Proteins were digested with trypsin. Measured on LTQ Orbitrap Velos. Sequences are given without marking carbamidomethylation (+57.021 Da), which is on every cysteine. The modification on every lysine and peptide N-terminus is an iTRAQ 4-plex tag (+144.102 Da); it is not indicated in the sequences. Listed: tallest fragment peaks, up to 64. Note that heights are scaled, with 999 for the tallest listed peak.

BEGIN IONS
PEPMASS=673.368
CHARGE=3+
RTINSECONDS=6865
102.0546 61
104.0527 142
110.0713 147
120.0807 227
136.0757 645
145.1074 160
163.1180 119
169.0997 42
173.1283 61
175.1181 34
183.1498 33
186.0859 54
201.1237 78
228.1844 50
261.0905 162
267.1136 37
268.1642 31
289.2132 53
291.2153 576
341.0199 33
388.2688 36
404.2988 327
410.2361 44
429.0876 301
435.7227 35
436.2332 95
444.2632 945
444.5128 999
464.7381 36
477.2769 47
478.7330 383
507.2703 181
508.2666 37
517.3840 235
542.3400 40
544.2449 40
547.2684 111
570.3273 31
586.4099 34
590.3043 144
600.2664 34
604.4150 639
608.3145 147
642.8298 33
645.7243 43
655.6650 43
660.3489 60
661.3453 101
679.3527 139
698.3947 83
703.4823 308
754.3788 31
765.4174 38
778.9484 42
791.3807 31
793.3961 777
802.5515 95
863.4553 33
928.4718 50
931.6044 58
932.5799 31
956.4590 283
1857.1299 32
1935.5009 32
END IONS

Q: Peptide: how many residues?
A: Residues: 16.

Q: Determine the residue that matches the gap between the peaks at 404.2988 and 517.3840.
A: Delta = 113.0852; match: leucine or isoleucine (L/I) (residue mass 113.0841).

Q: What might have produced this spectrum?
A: YGAATANYMEVVSLLK
Confidence: 99%

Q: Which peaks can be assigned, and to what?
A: 102.0546 imm(E), 104.0527 imm(M), 136.0757 imm(Y), 145.1074 whole tag, 173.1283 int SL-CO, 186.0859 int AN, 201.1237 int SL, 261.0905 int ME, 291.2153 y1, 404.2988 y2, 436.2332 b3, 507.2703 b4, 508.2666 b4 iso1, 517.3840 y3, 586.4099 y4-H2O, 590.3043 b5-H2O, 604.4150 y4, 608.3145 b5, 661.3453 b6-H2O, 679.3527 b6, 703.4823 y5, 793.3961 b7, 802.5515 y6, 928.4718 a8, 931.6044 y7, 956.4590 b8

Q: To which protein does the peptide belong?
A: Glycerol-3-phosphate dehydrogenase, mitochondrial (GPD2, P43304), residues 239 to 254.

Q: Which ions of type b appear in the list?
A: b3, b4, b5, b6, b7 and b8.

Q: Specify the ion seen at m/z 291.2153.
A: The peak at m/z 291.2153 comes from y1, that is, the last residue (K), charge 1+.

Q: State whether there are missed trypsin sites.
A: None present.